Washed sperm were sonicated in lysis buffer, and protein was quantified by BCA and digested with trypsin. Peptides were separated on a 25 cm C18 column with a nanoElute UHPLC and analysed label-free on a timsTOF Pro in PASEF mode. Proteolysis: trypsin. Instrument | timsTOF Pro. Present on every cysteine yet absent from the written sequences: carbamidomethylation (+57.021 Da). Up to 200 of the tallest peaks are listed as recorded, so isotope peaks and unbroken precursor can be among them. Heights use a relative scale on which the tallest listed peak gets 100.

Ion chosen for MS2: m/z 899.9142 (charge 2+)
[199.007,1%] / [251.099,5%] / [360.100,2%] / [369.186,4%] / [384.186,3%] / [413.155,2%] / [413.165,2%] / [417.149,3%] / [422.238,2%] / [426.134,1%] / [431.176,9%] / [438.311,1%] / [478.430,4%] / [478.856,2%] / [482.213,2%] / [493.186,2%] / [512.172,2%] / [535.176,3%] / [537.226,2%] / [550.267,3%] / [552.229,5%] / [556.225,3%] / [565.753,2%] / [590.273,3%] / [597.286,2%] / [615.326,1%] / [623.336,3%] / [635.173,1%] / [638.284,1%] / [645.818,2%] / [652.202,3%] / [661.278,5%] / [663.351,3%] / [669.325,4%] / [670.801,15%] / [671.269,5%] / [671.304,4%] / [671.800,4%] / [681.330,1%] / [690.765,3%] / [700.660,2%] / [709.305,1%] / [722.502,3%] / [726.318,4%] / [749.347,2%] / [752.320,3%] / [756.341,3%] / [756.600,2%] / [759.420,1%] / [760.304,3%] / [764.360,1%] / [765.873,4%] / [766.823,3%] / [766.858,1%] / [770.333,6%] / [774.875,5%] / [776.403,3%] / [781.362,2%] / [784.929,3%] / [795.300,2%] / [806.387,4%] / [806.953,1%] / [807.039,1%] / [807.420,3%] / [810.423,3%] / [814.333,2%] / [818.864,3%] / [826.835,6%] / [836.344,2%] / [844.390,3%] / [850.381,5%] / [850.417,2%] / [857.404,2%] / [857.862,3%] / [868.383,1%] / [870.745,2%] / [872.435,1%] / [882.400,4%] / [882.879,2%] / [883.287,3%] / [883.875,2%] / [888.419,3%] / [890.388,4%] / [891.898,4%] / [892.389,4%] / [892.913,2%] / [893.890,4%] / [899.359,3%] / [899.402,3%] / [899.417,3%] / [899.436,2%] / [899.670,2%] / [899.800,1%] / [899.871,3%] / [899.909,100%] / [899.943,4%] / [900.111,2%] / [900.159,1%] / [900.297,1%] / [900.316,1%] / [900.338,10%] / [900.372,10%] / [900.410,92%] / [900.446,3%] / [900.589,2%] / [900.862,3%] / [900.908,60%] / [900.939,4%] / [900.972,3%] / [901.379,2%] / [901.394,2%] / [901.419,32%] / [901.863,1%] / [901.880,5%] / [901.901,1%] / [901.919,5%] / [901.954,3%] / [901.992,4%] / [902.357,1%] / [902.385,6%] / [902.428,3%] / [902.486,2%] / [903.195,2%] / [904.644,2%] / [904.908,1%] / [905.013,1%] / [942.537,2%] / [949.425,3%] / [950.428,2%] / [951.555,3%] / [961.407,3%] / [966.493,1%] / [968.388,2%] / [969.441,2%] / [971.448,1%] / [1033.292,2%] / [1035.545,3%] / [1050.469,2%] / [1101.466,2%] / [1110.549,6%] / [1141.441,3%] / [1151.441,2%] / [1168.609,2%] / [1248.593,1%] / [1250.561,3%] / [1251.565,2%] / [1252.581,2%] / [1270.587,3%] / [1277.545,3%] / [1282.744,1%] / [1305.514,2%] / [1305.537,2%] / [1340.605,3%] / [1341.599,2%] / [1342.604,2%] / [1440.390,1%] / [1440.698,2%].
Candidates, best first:
* SYVN[+0.9840]SHFITAEECLK (prob. 0.90)
Chemical formula: C79H119N19O27S
Monoisotopic mass: 1797.8244 Da
Precursor mass error: -5.8 ppm
Share of listed intensity explained: 23%
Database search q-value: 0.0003
Observed mass: 1797.814 Da
Fragment ions:
* 749.347 = y6
* 850.381 = y7
* 1110.549 = y9
* 774.875 = y13²⁺
* 251.099 = b2
* 552.229 = b5
* 836.344 = b7
* 949.425 = b8
* 1050.469 = b9
* 1250.561 = b11
* 770.333 = b13²⁺
* 661.278 = y5-NH3
* 765.873 = y13-H2O²⁺
* 671.269 = b6-H2O
* 899.909 = precursor²⁺
* 950.428 = b8+i
* 1251.565 = b11+i